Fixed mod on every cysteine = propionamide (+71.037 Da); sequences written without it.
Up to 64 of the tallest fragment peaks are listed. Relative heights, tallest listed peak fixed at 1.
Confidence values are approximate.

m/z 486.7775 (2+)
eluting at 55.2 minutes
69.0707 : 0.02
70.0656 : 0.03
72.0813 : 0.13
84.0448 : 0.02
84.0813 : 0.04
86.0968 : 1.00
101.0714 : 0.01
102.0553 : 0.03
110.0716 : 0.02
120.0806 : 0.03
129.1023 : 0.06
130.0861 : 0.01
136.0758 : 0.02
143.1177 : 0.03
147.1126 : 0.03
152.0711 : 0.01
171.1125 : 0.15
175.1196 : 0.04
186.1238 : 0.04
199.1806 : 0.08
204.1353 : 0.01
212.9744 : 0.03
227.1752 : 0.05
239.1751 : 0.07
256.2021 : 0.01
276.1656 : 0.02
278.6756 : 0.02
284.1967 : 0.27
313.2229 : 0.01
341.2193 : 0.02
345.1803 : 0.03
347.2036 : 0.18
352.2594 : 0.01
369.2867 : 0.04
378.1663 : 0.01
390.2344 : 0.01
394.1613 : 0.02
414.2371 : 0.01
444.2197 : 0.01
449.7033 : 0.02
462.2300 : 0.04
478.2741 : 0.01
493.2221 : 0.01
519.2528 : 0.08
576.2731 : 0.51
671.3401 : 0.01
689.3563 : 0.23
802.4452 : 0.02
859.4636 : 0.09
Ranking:
1) IGLLGGN(deam)ATR, 0.99
Theoretical neutral mass: 971.5400 Da; Error: +0.5 ppm; Bonds covered: 9 of 9; Protein's organism: Bos taurus; Measured neutral mass: 971.540 Da; Residues the ladder does not order: none
Ion assignments:
Imm-L/I 86.0968
a2 143.1177
b2 171.1125
y1 175.1196
int. LL-CO 199.1806
int. LL 227.1752
a3 256.2021
y2 276.1656
b3 284.1967
int. GLLG 341.2193
y7++ 345.1803
y3 347.2036
y4-H2O 444.2197
y4 462.2300
y5 519.2528
y6 576.2731
y7-H2O 671.3401
y7 689.3563
y8 802.4452
y9 859.4636

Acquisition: Material from Bos taurus was analysed. Recorded for this sample: strain: German Holstein; material: kidney cortex and medulla; medium: total mixed ration, 15% crude protein. For digestion, trypsin was used. The experiment used Q Exactive HF as its mass spectrometer.